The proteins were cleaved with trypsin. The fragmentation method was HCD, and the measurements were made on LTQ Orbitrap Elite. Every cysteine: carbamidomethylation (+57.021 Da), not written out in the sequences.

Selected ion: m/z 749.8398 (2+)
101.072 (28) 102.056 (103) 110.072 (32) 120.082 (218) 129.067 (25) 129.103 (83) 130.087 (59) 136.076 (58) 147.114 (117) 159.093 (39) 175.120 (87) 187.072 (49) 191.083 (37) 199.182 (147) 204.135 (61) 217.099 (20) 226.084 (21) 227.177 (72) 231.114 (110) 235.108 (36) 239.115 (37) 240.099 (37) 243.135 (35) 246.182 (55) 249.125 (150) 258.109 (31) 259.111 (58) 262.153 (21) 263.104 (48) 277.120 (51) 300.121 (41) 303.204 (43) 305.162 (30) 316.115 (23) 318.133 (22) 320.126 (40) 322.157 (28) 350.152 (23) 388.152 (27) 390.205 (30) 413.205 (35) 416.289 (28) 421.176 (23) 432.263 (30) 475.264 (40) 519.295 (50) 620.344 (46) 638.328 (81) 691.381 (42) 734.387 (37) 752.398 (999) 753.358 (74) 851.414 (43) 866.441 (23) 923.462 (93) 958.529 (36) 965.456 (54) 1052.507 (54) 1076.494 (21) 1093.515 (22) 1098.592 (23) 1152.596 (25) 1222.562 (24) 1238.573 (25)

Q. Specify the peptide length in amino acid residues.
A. 12 residues in total.

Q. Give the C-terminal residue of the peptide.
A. K (lysine).

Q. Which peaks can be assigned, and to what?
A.
  147.11 y1
  246.18 y2
  432.26 y3
  519.30 y4
  620.34 y5
  691.38 y6
  851.41 y7
  965.46 y8
  1093.52 y9
  1222.56 y10
  277.12 b2
  129.10 y1-H2O
  130.09 y1-NH3
  1076.49 y9-NH3
  259.11 b2-H2O
  388.15 b3-H2O
  102.06 a1
  249.13 a2
  101.07 imm(Q)
  120.08 imm(F)
  159.09 imm(W)

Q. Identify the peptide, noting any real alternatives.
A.
#1 EFEQNCATSWVK, 0.99

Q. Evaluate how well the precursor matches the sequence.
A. Using the theoretical m/z of 749.8352, one obtains an error of +6.1 ppm.

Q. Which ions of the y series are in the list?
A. y1, y2, y3, y4, y5, y6, y7, y8, y9 and y10.

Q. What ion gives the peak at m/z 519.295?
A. The identity of the m/z 519.295 peak is y4: the last 4 residues (SWVK), charge 1+.